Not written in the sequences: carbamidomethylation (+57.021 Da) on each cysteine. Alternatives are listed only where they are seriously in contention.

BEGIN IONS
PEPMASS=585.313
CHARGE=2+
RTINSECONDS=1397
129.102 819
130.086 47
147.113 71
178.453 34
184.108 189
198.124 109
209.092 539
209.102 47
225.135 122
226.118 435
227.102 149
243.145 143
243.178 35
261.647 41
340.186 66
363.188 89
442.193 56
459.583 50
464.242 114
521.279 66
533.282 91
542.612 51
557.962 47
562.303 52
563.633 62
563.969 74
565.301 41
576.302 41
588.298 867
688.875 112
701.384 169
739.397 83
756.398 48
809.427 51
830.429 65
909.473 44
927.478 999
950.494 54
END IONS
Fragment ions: y1 +K 147.113, y3 +SE 363.188, y5 +PQ 588.298, y6 +I 701.384, y7 +E 830.429, y8 +P 927.478, y8^2+ 464.242, b2 +NK 243.145, y1-H2O 129.102, y1-NH3 130.086, y8-H2O 909.473, b2-H2O 225.135, b2-NH3 226.118, b5-NH3 565.301, p-H2O^2+ 576.302, internal-PE-H2O 209.092, internal-PE 227.102, internal-PEI 340.186, internal-PQSE 442.193
Hits: {"NKPEIPQSEK": "99%"}
Theoretical neutral mass: 1168.6088 Da; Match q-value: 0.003; Species: Trichoplusia ni; Neutral mass: 1168.611 Da; Order taken from the database: N1-K2, P6-Q7, S8-E9

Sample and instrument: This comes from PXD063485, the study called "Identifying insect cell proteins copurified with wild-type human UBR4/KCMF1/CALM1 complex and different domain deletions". The sample derives from Trichoplusia ni. Sample conditions: strain: High Five cells; material: purified recombinant human UBR4/KCMF1/CALM1 complex with copurified insect proteins; extract: HisTrap affinity and size-exclusion purification. The peptides result from digestion with trypsin. Spectra from Orbitrap Exploris 480, fragmentation method HCD.